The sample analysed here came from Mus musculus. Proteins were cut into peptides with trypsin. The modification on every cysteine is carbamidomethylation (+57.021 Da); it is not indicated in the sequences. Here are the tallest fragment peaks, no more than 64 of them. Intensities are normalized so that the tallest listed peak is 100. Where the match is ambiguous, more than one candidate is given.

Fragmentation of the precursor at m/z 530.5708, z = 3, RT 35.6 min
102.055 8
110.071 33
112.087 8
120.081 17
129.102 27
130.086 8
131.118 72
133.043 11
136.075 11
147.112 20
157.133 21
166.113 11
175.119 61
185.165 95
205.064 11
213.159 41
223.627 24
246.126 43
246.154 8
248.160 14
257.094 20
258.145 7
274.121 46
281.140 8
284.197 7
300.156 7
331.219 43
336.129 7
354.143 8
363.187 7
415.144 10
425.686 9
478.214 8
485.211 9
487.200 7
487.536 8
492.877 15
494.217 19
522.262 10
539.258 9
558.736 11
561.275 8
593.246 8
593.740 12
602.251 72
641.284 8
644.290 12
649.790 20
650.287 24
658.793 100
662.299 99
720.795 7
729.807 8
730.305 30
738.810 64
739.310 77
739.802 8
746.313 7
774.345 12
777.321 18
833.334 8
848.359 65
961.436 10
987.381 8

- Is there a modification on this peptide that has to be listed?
  No modifications to list.

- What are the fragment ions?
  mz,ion
102.055,E immonium
110.071,H immonium
112.087,R-NH3 immonium
133.043,C(cam) immonium
166.113,y2(2+)
175.119,y1
223.627,y3(2+)
246.126,a2
274.121,b2
281.140,y4(2+)
331.219,y2
336.129,int(SEH-H2O)
354.143,int(SEH)
425.686,y7(2+)
485.211,y8-H2O(2+)
492.877,y12(3+)
494.217,y8(2+)
558.736,y9(2+)
561.275,y4
593.246,y10-H2O(2+)
593.740,y10-NH3(2+)
602.251,y10(2+)
649.790,y11-H2O(2+)
650.287,y11-NH3(2+)
658.793,y11(2+)
729.807,y12-H2O(2+)
738.810,y12(2+)
739.310,y12(2+) 13C
746.313,y6-NH3
833.334,y7-NH3

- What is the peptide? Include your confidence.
  LCLSEHSSDDDRR, near certain, 99%